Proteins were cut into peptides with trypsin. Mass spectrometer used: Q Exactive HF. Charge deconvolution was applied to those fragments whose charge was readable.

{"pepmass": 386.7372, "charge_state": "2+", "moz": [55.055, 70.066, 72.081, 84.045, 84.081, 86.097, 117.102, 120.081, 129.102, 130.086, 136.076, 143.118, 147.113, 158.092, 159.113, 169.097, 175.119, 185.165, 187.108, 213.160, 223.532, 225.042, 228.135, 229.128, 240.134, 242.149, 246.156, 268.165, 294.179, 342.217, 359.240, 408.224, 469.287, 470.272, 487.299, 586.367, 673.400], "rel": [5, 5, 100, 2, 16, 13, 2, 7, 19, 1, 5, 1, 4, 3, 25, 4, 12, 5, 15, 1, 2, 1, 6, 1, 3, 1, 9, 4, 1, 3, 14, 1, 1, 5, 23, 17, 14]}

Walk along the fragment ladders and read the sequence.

Precursor neutral mass is 771.460 Da (m/z 386.7372, charge state 2+).

y series, reading in from the C-terminus, initial value water plus a proton (19.018):
y1 175.119: +156.101 = R
y2 246.156: +71.037 = A
y3 359.240: +113.084 = L/I
y4 487.299: +128.059 = Q
y5 586.367: +99.068 = V
y6 673.400: +87.033 = S
The gap from the last y ion to the whole peptide (MH+) is 99.07, which corresponds to V

Assigned peptide VSVQLAR, theoretical mass 771.460 Da. The steps do not tell L from I, so the letters chosen there are not shown by the ladders.

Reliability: 0.99
Marked peaks: imm. V = 72.08, imm. Q-NH3 = 84.05, imm. L/I = 86.10, y1-NH3 = 158.09, a2 = 159.11, b2-H2O = 169.10, y1 = 175.12, b2 = 187.11, VQ internal = 228.14, y2-NH3 = 229.13, QL internal = 242.15, y2 = 246.16, b3-H2O = 268.17, y3-NH3 = 342.22, y3 = 359.24, y4-H2O = 469.29, y4-NH3 = 470.27, y4 = 487.30, y5 = 586.37, y6 = 673.40